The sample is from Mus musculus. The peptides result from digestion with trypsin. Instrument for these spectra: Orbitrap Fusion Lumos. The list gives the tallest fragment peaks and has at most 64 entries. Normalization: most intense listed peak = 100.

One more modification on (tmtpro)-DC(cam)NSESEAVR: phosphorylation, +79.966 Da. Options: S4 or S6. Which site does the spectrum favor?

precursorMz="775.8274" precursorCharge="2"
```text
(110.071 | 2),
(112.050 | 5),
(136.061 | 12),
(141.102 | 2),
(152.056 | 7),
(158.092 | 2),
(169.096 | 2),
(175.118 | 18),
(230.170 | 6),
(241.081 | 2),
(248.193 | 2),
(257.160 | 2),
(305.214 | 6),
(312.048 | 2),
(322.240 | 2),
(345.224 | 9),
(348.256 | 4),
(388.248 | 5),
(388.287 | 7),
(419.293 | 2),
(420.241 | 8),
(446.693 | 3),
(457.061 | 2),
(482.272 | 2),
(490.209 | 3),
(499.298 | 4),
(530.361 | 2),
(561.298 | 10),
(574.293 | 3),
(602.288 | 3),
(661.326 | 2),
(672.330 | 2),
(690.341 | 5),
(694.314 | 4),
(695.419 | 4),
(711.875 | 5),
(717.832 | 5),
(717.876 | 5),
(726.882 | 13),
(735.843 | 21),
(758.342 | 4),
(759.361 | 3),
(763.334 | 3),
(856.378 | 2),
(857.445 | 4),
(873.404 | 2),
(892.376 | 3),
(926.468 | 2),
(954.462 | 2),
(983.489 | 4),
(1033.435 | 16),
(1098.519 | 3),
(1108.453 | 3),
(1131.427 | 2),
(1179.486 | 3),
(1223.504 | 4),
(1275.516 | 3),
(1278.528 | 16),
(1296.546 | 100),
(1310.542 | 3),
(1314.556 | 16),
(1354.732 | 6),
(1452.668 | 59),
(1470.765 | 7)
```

S4 is the modified position, so the peptide reads (tmtpro)-DC(cam)NS(ph)ESEAVR. Checked against y5 at 561.298 and y6 at 690.341: S4 fits, no fit for S6.

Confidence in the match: secure
Interpreted peaks: 158.092 -> y1-NH3, 175.118 -> y1, 257.160 -> y2-NH3, 305.214 -> intact tag, 345.224 -> y3, 420.241 -> b1, 561.298 -> y5, 672.330 -> y6-H2O, 690.341 -> y6, 694.314 -> b3, 759.361 -> y7-H3PO4, 763.334 -> b4-H3PO4, 873.404 -> y8-H3PO4, 892.376 -> b5-H3PO4, 1033.435 -> y9-H3PO4, 1108.453 -> b7-H3PO4, 1179.486 -> b8-H3PO4